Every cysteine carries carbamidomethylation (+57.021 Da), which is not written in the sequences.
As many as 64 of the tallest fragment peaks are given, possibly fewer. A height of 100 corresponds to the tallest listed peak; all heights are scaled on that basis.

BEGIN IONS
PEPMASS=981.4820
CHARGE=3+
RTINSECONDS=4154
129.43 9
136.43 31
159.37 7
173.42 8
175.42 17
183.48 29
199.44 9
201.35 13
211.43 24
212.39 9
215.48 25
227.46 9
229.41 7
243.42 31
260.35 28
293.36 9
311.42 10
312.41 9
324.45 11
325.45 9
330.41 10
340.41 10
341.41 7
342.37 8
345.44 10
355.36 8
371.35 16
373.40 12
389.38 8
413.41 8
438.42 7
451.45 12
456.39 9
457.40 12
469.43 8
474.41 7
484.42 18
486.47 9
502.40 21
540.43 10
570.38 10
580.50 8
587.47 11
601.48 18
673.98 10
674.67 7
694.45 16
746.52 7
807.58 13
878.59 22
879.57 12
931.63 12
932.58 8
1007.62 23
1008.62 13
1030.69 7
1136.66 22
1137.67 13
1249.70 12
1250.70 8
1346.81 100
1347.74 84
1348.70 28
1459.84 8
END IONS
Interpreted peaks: none made
Rank 1: none found
Measured neutral mass: 2941.424 Da

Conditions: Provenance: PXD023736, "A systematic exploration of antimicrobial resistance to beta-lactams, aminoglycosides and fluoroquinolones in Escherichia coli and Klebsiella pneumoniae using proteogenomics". Taxonomy: Escherichia coli. Experimental condition: material: cell pellet; medium: Mueller-Hinton II broth; time: overnight culture. The protein sample was treated with trypsin for digestion. Fragmentation: HCD; instrument: Orbitrap Fusion Lumos. Fragment masses are of low resolution, good to about 0.5 m/z.